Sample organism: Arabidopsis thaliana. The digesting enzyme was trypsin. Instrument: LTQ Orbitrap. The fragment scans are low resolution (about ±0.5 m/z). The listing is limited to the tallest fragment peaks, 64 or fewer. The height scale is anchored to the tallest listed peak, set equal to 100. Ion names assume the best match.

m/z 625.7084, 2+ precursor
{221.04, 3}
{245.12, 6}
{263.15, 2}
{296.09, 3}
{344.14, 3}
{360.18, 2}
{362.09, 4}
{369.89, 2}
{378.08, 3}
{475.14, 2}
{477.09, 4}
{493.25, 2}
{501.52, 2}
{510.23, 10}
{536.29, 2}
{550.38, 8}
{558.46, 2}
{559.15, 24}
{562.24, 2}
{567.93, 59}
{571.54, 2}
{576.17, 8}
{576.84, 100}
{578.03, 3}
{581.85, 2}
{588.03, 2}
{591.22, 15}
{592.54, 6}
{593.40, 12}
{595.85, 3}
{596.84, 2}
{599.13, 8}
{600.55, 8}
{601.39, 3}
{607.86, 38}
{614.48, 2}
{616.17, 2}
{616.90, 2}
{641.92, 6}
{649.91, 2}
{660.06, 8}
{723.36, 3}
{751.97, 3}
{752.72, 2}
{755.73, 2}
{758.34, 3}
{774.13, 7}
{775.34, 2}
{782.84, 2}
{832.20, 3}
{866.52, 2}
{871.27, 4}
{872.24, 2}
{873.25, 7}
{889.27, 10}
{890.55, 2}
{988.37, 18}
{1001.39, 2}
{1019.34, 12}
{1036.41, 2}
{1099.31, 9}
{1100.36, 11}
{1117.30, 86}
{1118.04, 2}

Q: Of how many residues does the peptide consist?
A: Its length is 10 residues.

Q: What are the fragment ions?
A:
  263.15 y2
  378.08 y3
  660.06 y5
  774.13 y6
  889.27 y7
  362.09 b3
  477.09 b4
  591.22 b5
  758.34 b6
  873.25 b7
  988.37 b8
  1117.30 b9
  245.12 y2-H2O
  562.24 y5-H3PO4
  871.27 y7-H2O
  344.14 b3-H2O
  775.34 b7-H3PO4
  1019.34 b9-H3PO4
  1099.31 b9-H2O
  1100.36 b9-NH3
  576.84 prec-H3PO4²⁺
  872.24 y7-H2O isotope

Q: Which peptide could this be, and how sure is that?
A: ITFDNS(ph)DDED, 99%

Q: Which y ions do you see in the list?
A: y2, y3, y5, y6 and y7.

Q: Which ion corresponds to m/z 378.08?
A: The annotation at m/z 378.08 is y3, which stands for the last 3 residues (DED), charge 1+.